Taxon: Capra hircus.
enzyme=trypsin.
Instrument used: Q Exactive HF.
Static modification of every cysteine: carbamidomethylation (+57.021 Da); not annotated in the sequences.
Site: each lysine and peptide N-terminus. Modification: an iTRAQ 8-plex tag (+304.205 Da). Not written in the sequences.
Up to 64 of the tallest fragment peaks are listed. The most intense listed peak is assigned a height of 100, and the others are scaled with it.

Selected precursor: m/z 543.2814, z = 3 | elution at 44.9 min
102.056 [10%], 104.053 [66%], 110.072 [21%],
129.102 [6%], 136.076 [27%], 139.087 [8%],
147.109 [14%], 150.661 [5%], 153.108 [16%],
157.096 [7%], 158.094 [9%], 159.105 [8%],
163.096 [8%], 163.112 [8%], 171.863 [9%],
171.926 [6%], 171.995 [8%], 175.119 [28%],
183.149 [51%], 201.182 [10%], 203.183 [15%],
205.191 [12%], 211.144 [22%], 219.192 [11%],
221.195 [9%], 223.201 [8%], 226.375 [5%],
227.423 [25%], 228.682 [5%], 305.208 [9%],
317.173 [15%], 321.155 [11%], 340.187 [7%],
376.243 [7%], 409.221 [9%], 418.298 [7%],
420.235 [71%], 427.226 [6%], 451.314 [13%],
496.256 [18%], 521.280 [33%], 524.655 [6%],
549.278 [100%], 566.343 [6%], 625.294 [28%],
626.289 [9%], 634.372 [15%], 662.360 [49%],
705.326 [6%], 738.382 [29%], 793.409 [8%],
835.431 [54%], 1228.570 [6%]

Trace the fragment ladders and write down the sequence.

A precursor at m/z 543.2814 with charge 3+ means a neutral mass of 1626.822 Da.

y series, C-terminal residue first, counted from water plus a proton (19.018):
y1 175.119: +156.101 = R
y3 409.221: +234.102 = a gap consistent with A + Y, or F + S, or H + P
y4 496.256: +87.035 = S
y5 625.294: +129.038 = E
y6 738.382: +113.088 = L/I
y7 835.431: +97.049 = P
Remaining mass between the last y ion and MH+: 792.40 = residues left unassigned

The b series is read from the N-terminus and starts from a proton (1.007):
b1 420.235: +419.228 = D with the terminal +304.21
b2 549.278: +129.043 = E
b3 662.360: +113.082 = L/I
b4 793.409: +131.049 = M

Result: DELMPLES[gap 234.102]R, incomplete where a mass is shown. L = Leu or Ile.

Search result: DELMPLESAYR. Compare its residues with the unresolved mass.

The gap of 234.102 is AY, calculated 234.100.
The whole peptide comes to 1626.823 Da, against 1626.822 measured.

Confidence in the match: 0.99
Peak identities: 175.119 [y1] | 409.221 [y3] | 496.256 [y4] | 625.294 [y5] | 738.382 [y6] | 835.431 [y7] | 420.235 [b1] | 549.278 [b2] | 662.360 [b3] | 793.409 [b4] | 158.094 [y1-NH3] | 321.155 [y2-NH3] | 521.280 [a2] | 634.372 [a3] | 183.149 [PL-CO internal] | 211.144 [PL internal] | 340.187 [PLE internal] | 102.056 [Imm-E] | 104.053 [Imm-M] | 136.076 [Imm-Y]